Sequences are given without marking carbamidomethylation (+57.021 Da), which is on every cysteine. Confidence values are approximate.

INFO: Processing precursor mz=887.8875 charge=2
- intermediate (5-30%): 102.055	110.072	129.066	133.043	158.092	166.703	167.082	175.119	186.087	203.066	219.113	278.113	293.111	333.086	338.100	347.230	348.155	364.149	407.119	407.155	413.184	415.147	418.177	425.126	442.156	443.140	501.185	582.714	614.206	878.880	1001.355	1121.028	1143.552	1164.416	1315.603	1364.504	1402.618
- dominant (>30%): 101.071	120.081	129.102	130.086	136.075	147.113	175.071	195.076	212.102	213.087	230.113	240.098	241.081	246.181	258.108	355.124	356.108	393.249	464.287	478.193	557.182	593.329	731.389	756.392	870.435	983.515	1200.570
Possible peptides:
- QEDSN[+0.9840]GCINYEAFVK | near certain, 99%
Monoisotopic mass: 1773.7516 Da; Intensity explained: 80%; Measured neutral mass: 1773.760 Da
Fragment ions: 870.44 is y7 | 241.08 is b2-17 | 147.11 is y1 | 230.11 is a2 | 464.29 is y4 | 120.08 is F immonium | 356.11 is b3-17 | 246.18 is y2 | 129.10 is y1-18 | 393.25 is y3 | 240.10 is b2-18 | 593.33 is y5 | 756.39 is y6 | 983.52 is y8 | 355.12 is b3-18 | 130.09 is y1-17 | 1200.57 is y10 | 258.11 is b2 | 557.18 is b5-18 | 136.08 is Y immonium | 478.19 is int NYEA | 175.07 is int DS-28 | 101.07 is a1 | 443.14 is b4-17 | 364.15 is int YEA | 1315.60 is y11 | 333.09 is int N[+0.9840]GC | 614.21 is b6-18 | 278.11 is int NY | 407.16 is int NYE | 133.04 is C(cam) immonium | 1001.36 is b9-18 | 293.11 is int YE | 219.11 is int AF | 1402.62 is y12 | 442.16 is b4-18 | 1364.50 is b12-18 | 203.07 is int DS | 102.06 is E immonium | 348.16 is int EAF | 1143.55 is y9 | 878.88 is precursor-18(2+) | 1164.42 is b10-18

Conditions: The sample material stems from Homo sapiens. Recorded for this sample: clinical group: histologically normal; time: adult; material: heart; extract: basic reversed-phase peptide fractionation; method: basic reversed-phase fractionation, LTQ Orbitrap Velos; fraction: 01. Ions fragmented via HCD.